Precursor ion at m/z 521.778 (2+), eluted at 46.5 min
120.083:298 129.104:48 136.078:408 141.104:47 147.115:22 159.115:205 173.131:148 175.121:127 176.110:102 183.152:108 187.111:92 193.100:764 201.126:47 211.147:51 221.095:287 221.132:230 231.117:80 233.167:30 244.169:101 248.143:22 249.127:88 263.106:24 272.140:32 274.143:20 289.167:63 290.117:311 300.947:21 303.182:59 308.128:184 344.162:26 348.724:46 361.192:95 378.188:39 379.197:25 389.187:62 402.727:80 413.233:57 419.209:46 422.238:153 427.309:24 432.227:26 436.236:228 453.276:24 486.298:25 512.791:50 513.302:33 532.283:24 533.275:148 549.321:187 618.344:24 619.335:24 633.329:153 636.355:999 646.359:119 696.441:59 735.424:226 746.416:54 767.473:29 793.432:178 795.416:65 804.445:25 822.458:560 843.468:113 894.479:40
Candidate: GYSVSIFNR
Probability correct: 0.99
Elemental formula: C47H71N13O14; Calculated mass: 1041.5243 Da; Observed mass: 1041.541 Da; Order not fixed by the main ion series: G1-Y2
Fragment assignments:
m/z 175.121: y1
m/z 289.167: y2
m/z 436.236: y3
m/z 549.321: y4
m/z 636.355: y5
m/z 735.424: y6
m/z 822.458: y7
m/z 221.095: b2
m/z 308.128: b3
m/z 272.140: y2-17
m/z 419.209: y3-17
m/z 618.344: y5-18
m/z 804.445: y7-18
m/z 402.727: y7-18^2
m/z 290.117: b3-18
m/z 389.187: b4-18
m/z 193.100: a2
m/z 159.115: internal-SV-28
m/z 173.131: internal-SI-28
m/z 187.111: internal-SV
m/z 201.126: internal-SI
m/z 274.143: internal-SVS
m/z 120.083: imm. F
m/z 136.078: imm. Y

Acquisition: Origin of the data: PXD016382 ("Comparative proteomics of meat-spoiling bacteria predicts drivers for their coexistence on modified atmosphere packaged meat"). The sample: material: bacterial cells; medium: meat simulation medium; time: exponential growth phase. The peptides come from proteins digested with trypsin. Setup: Q Exactive HF-X, HCD.